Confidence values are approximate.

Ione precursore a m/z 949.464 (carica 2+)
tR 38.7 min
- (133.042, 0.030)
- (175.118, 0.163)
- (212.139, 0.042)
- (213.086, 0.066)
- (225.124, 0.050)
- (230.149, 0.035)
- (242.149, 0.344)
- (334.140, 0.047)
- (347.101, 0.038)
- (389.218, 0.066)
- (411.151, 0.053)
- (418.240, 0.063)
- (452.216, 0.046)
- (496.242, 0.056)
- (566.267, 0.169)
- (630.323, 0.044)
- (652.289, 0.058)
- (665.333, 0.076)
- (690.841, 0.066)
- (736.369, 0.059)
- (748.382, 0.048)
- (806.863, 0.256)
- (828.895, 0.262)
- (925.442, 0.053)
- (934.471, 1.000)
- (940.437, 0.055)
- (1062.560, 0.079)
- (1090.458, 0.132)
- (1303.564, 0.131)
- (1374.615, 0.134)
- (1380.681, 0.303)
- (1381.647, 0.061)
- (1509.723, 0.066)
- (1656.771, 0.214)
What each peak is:
175.118 → y1 +R
566.267 → y4 +NYN
665.333 → y5 +V
736.369 → y6 +A
934.471 → y8 +PT
1062.560 → y9 +K
1380.681 → y12 +GC[+57.0215]T
690.841 → y12++
1509.723 → y13 +E
1656.771 → y14 +F
828.895 → y14++
242.149 → b2 +IQ
389.218 → b3 +F
225.124 → b2-NH3
212.139 → int. TK-H2O
230.149 → int. TK
334.140 → int. FEG
347.101 → int. EGC[+57.0215]
133.042 → immonium C(cam)
Top candidate: IQFEGC[+57.0215]TKPTAVNYNR
ID confidence: 99%
PTMs: carbamidomethylation on C6
Molecular formula: C82H128N24O26S
Theoretical neutral mass: 1896.9152 Da
Matched intensity: 71%
Cleavages seen: 9 of 15
Source protein: Uncharacterized protein (PANT1444_LOCUS16437, A0A7S0F3D2)
Residues: 564-579
Protein's organism: Phaeocystis antarctica
Neutral mass: 1896.913 Da
Residues the ladder does not order: I1-Q2, G5-T7, P9-T10, N13-N15

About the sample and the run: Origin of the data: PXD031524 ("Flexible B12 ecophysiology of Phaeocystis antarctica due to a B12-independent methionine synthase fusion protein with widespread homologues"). The sample under study is from Phaeocystis antarctica. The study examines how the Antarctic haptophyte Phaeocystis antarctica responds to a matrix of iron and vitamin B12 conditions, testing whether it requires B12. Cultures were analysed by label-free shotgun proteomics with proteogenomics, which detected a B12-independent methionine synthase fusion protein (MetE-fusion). enzyme=trypsin. The mass spectrometer used for acquisition was Q Exactive.